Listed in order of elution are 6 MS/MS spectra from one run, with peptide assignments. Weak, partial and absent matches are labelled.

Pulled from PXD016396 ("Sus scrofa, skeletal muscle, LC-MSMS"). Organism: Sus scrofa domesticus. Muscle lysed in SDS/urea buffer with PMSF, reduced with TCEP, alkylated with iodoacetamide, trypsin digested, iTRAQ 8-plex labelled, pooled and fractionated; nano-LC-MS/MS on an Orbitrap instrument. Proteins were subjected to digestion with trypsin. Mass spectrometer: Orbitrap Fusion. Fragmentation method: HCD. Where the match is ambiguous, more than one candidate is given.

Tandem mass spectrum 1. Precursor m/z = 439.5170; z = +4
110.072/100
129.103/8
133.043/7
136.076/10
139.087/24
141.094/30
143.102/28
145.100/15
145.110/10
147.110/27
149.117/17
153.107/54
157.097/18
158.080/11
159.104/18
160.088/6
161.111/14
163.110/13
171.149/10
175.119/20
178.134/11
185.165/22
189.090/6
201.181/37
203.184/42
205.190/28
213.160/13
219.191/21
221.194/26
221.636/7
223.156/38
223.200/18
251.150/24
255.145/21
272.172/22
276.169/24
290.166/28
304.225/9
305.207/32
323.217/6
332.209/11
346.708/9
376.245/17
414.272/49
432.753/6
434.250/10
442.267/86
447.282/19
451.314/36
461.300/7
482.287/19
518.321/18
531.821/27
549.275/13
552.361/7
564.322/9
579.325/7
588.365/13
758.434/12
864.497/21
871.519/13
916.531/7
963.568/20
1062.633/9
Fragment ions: y1+ +R at 175.119; y2+ +P at 272.172; y4+ +C(cam)K(itraq8) at 864.497; y4++ at 432.753; y5+ +V at 963.568; y5++ at 482.287; y6+ +V at 1062.633; y6++ at 531.821; y7++ +L at 588.365; b1+ +(itraq8)-H at 442.267; b1++ at 221.636; b2+ +H at 579.325; b2++ at 290.166; b3++ +L at 346.708; y2-NH3+ at 255.145; a1+ at 414.272; Imm-H at 110.072; Imm-C(cam) at 133.043
Call: (itraq8)-HHLVVC(cam)K(itraq8)PR with an M+1 precursor (prob. 99%)
Order not shown by the fragments: C6-K7

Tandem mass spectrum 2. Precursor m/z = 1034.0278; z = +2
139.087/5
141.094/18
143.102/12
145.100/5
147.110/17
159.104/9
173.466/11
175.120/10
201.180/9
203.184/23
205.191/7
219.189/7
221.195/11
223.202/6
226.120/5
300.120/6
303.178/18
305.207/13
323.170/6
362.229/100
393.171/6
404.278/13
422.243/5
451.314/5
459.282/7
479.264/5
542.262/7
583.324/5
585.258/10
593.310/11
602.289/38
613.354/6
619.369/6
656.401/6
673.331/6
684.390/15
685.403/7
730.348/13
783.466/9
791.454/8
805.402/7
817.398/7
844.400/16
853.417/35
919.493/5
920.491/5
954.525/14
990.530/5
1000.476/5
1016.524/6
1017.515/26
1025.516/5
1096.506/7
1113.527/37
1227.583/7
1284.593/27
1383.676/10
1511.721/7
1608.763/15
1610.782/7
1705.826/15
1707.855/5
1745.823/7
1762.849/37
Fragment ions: y1+ +R at 175.120; y3+ +AG at 303.178; y6+ +P(ox)GE at 602.289; y7+ +A at 673.331; y8+ +G at 730.348; y9+ +N at 844.400; y11+ +GV at 1000.476; y12+ +P(ox) at 1113.527; y13+ +N at 1227.583; y14+ +G at 1284.593; y15+ +V at 1383.676; y17+ +GA at 1511.721; y18+ +P at 1608.763; y19+ +P at 1705.826; y19++ at 853.417; b1+ +(itraq8)-G at 362.229; b2+ +P at 459.282; b4+ +PG at 613.354; b5+ +A at 684.390; b6+ +V at 783.466; b8+ +GN at 954.525; y6-NH3+ at 585.258; y12-NH3+ at 1096.506; a5+ at 656.401; prec-NH3++ at 1025.516; internal PGA at 226.120; internal P(ox)GE at 300.120; internal PPGA at 323.170; internal PPGAV at 422.243; internal PPGAVG at 479.264
Call: (itraq8)-GPPGAVGNP(ox)GVNGAP(ox)GEAGR (prob. 75%) or something else (prob. 25%)

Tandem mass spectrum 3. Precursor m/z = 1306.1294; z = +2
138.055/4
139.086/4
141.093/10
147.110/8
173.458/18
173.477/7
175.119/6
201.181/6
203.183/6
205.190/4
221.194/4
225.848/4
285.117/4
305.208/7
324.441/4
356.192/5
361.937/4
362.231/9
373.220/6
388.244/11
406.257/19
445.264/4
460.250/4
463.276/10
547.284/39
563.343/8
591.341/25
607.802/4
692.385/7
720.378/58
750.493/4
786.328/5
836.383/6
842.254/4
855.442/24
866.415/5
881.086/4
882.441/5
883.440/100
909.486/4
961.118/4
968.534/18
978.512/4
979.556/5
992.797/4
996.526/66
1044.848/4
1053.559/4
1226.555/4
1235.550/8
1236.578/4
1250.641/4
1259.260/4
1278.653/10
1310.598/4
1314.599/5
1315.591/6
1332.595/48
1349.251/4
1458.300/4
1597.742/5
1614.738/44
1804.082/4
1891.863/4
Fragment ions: y1+ +R at 175.119; y3+ +PT at 373.220; y4+ +S at 460.250; y5+ +S at 547.284; y8+ +SSD at 836.383; y12+ at 1235.550; y13+ +P at 1332.595; y16+ +PGQ at 1614.738; b1+ +(itraq8)-T at 406.257; b2+ +G at 463.276; b3+ +Q at 591.341; b4+ +E at 720.378; b5+ +Y at 883.440; b6+ +I at 996.526; b9+ +PGQ at 1278.653; y3-NH3+ at 356.192; y13-H2O+ at 1314.599; y13-NH3+ at 1315.591; b2-H2O+ at 445.264; b5-NH3+ at 866.415; b6-H2O+ at 978.512; a3+ at 563.343; a4+ at 692.385; a6+ at 968.534
Call: (itraq8)-TGQEYIPGQPPSSQSSDSSPTR with an M+1 precursor (prob. 99%)
Order not shown by the fragments: P7-Q9, P11-Q14, S15-D17, P20-T21

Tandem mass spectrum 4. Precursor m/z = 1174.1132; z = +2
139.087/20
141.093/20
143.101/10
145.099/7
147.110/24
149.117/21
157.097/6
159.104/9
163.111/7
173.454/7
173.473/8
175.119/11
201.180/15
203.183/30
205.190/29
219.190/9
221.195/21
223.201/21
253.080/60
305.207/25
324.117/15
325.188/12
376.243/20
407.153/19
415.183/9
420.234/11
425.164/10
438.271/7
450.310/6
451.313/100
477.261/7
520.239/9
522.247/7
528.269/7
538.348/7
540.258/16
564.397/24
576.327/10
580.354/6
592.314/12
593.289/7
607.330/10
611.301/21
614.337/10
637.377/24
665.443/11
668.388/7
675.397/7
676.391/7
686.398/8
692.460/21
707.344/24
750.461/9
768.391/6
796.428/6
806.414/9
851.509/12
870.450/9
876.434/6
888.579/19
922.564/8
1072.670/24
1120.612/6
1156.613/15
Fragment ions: y1+ +K(itraq8) at 451.313; y2+ +L at 564.397; y3+ +T at 665.443; b1+ +(itraq8)-A at 376.243; b3+ +TN(deam) at 592.314; b4+ +D at 707.344; b5+ +V at 806.414; intact tag at 305.207
Call: (itraq8)-ATN(deam)DVGSDTC(cam)VGSITLK(itraq8) (prob. 90%)
Order not shown by the fragments: T2-N3, G6-I14

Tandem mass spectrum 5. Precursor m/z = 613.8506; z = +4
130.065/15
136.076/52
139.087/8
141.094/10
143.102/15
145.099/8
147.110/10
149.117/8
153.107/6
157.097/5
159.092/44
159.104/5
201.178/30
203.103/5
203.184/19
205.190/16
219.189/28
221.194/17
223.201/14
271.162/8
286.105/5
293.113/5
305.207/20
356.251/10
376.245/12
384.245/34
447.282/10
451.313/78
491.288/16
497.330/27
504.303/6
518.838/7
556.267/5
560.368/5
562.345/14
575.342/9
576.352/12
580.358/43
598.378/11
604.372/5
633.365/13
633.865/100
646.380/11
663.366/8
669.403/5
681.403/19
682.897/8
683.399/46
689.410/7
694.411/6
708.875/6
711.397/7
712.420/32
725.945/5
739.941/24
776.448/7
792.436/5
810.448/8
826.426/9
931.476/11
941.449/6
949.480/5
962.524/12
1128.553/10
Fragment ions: y1+ +K(itraq8) at 451.313; y2+ +E at 580.358; y3+ +T at 681.403; y4+ +E at 810.448; b1+ +(itraq8)-W at 491.288; b2+ +L at 604.372; b3++ +K(itraq8) at 518.838; b4++ +D at 576.352; b5++ +D at 633.865; b6++ +V at 683.399; b7++ +L at 739.941; y2-H2O+ at 562.345; y4-H2O+ at 792.436; internal YE at 293.113; Imm-Y at 136.076; Imm-W at 159.092
Call: (itraq8)-WLK(itraq8)DDVLYETEK(itraq8) with an M+1 precursor (prob. 99%)
Order not shown by the fragments: none

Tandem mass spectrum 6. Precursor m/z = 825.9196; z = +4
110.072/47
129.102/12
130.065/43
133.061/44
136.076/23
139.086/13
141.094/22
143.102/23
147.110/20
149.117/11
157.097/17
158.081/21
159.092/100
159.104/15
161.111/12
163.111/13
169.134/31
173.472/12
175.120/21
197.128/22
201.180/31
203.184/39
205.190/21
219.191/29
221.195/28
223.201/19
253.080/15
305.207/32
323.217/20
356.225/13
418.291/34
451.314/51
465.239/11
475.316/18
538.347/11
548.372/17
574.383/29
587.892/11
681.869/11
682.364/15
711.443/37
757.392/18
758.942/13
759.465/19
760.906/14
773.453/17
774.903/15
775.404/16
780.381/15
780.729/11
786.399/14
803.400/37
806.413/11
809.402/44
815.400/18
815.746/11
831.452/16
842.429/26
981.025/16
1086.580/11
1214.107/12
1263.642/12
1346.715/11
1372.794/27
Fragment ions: y1+ +N at 133.061; b1+ +(itraq8)-L at 418.291; b2+ +G at 475.316; b3+ +V at 574.383; b4+ +H at 711.443; b4++ at 356.225; b10++ at 681.869; b11++ +W at 774.903; b12++ +I at 831.452; b15++ +LGE at 981.025; b18+++ +HGD at 757.392; b19+++ +S at 786.399; b20+++ +S at 815.400; Imm-H at 110.072; Imm-W at 159.092; b11++ M+1 at 775.404
Call: (itraq8)-LGVHPLSC(cam)HGWILGEHGDSSVPVWSGVN (prob. 90%)
Peptide ends: one end was not made by the enzyme
Order not shown by the fragments: P5-G10, L13-E15, H16-D18, V21-V27